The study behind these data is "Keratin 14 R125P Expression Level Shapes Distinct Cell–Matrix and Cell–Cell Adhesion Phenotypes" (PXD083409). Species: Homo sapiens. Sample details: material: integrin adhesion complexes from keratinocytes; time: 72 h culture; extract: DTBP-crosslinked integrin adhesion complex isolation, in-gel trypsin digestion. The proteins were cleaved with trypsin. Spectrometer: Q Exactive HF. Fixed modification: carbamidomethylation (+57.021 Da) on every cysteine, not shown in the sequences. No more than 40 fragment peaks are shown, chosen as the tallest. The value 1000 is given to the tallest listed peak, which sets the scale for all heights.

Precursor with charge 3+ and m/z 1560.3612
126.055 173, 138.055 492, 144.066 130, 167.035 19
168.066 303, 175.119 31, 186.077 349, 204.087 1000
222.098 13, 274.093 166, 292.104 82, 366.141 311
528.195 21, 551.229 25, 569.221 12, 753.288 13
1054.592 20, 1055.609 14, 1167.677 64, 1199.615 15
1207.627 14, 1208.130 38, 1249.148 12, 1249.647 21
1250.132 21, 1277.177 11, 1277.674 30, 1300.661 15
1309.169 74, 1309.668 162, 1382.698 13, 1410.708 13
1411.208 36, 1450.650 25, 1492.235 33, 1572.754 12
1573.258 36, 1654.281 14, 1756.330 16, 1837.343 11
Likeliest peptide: KIESINQQLLPLGNISDNM[Oxidation]DR carrying about 2264 Da of N-glycan of unsettled composition, taking the precursor as the M+1 isotope peak
Est. probability: 90%
Measured neutral mass: 4678.062 Da
Peak assignments: 204.087 oxonium HexNAc | 138.055 oxonium HexNAc fragment | 186.077 oxonium HexNAc-H2O | 366.141 oxonium HexHexNAc | 168.066 oxonium HexNAc-2H2O | 1309.668 Y1^2 13C | 144.066 oxonium HexNAc fragment | 1309.169 Y1^2 | 1167.677 b10 | 1208.130 Y0^2 13C | 1573.258 Y4^2 13C | 1411.208 Y2^2 13C | 175.119 y1 | 551.229 y4 | 528.195 oxonium Hex2HexNAc | 1054.592 b9 | 1207.627 Y0^2 | 753.288 y6 | 1410.708 Y2^2 | 1572.754 Y4^2